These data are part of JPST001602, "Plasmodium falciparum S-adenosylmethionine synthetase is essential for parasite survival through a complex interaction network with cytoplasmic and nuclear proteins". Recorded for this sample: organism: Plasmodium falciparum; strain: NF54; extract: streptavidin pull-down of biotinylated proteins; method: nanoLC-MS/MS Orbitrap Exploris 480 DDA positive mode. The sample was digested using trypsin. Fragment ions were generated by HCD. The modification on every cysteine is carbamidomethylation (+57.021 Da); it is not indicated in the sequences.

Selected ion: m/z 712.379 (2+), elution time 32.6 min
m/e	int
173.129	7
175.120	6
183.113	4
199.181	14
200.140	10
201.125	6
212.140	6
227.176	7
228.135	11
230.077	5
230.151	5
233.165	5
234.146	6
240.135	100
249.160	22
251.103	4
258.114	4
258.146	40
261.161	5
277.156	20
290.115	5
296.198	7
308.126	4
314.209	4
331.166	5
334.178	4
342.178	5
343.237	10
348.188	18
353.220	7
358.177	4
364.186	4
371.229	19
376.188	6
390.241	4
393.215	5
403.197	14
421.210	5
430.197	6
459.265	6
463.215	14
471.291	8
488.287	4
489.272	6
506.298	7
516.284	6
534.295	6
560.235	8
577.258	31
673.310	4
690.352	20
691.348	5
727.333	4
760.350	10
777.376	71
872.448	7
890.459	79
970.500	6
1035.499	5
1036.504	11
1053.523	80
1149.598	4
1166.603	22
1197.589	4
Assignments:
ion	m/z
y2	234.15
y3	348.19
y4	463.22
y5	577.26
y7	777.38
y8	890.46
y9	1053.52
y10	1166.60
b3	258.15
b4	371.23
b5	534.30
y3-NH3	331.17
y5-NH3	560.24
y6-NH3	673.31
y7-NH3	760.35
y8-H2O	872.45
y9-NH3	1036.50
b3-H2O	240.14
b4-H2O	353.22
b5-H2O	516.28
a3	230.15
a4	343.24
a5	506.30
int. SI-CO	173.13
int. SI-H2O	183.11
int. IL-CO	199.18
int. LN-CO	200.14
int. SI	201.13
int. IL	227.18
int. LN	228.14
int. ND	230.08
int. LY-CO	249.16
int. LY	277.16
int. SIL-H2O	296.20
int. SIL	314.21
int. YLS	364.19
int. ILY	390.24
int. SLND	430.20
ID: GSILYLSLNDNSK
Certainty: near certain
PTMs: none | Elemental formula: C62H102N16O22 | Bonds covered: 8 of 12 | Neutral mass: 1422.743 Da